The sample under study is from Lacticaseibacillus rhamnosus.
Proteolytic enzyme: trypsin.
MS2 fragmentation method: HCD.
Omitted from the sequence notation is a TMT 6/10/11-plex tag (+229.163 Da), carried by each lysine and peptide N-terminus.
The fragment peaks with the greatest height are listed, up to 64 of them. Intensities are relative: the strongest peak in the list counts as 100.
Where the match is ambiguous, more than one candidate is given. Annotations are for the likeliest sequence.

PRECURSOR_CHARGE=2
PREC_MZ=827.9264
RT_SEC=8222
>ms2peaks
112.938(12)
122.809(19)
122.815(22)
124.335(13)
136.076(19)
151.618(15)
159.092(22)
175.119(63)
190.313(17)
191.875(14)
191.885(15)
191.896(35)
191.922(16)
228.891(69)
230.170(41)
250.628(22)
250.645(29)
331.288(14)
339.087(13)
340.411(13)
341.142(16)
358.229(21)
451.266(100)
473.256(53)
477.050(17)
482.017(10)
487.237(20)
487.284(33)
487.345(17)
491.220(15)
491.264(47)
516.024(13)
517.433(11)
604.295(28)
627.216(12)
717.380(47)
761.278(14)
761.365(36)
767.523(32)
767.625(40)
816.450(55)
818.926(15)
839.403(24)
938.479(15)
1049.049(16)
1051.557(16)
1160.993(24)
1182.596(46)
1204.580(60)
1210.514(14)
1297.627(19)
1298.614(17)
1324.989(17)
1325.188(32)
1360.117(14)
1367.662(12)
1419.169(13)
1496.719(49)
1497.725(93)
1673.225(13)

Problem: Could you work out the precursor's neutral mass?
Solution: Neutral mass: 1653.838 Da; formula: (m/z − 1.00728) × 2.

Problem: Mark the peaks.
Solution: 175.119 is y1 +R; 451.266 is y3 +YL; 839.403 is y6 +WSD; 938.479 is y7 +V; 1051.557 is y8 +I; 1182.596 is y9 +M; 1297.627 is y10 +D; 358.229 is b1 +Q; 473.256 is b2 +D; 604.295 is b3 +M; 717.380 is b4 +I; 816.450 is b5 +V; 1204.580 is b8 +WSD; 1367.662 is b9 +Y; 818.926 is p-H2O(2+); 136.076 is Y immonium; 159.092 is W immonium; 230.170 is intact tag

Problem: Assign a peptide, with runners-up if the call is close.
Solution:
1. QDMIVWSDYLR	99%

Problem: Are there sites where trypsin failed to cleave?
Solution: None were missed.